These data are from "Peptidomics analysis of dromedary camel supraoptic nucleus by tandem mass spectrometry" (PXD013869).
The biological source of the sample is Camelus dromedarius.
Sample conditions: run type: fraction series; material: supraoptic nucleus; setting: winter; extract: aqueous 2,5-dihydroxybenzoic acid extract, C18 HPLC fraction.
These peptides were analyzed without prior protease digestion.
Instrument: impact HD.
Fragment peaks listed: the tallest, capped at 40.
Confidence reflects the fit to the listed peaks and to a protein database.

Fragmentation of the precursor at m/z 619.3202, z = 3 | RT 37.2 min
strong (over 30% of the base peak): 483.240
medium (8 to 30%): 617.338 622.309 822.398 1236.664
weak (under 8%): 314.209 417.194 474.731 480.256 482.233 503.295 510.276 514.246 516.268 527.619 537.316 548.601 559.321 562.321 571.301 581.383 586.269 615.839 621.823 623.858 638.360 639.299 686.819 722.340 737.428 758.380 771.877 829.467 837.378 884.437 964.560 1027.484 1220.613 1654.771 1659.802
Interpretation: LVTVAAHHPGDFTPSVHA - 90%
Mods: none; Monoisotopic mass: 1854.9377 Da; Precursor mass error: +0.6 ppm; Matched intensity: 16%; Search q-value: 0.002
Annotated peaks:
758.380  y7
1027.484  y10
514.246  y10++
686.819  y13++
722.340  y14++
771.877  y15++
822.398  y16++
548.601  y16+++
314.209  b3
829.467  b8